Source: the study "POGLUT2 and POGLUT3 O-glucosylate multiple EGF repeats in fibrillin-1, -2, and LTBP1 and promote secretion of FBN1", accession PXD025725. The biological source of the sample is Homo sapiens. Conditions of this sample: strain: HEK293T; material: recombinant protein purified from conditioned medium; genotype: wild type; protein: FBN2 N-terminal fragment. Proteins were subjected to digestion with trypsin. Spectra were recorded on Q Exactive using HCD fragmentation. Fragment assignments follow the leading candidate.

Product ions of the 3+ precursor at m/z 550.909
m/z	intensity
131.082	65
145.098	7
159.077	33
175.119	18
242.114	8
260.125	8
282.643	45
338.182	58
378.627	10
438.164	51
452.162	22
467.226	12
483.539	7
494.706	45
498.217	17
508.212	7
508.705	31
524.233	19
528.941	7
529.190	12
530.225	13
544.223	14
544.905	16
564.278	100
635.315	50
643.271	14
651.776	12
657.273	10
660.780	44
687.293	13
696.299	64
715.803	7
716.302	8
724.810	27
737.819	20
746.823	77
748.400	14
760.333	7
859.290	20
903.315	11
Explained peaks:
175.119 y1
338.182 y2
467.226 y3
564.278 y4
282.643 y4++
635.315 y5
748.400 y6
660.780 y12++
696.299 y13++
746.823 y14++
498.217 y14+++
159.077 b2
260.125 b3
903.315 b10
651.776 y12-H2O++
687.293 y13-H2O++
737.819 y14-H2O++
242.114 b3-H2O
131.082 a2
544.905 precursor-H2O+++
Best match: SATAGSEGGFLAPEYR with a calcium ion in place of two protons (+37.947 Da) (unlocalised), 90%
Protein match: Fibrillin-2 (FBN2, P35556); Protein's organism: Homo sapiens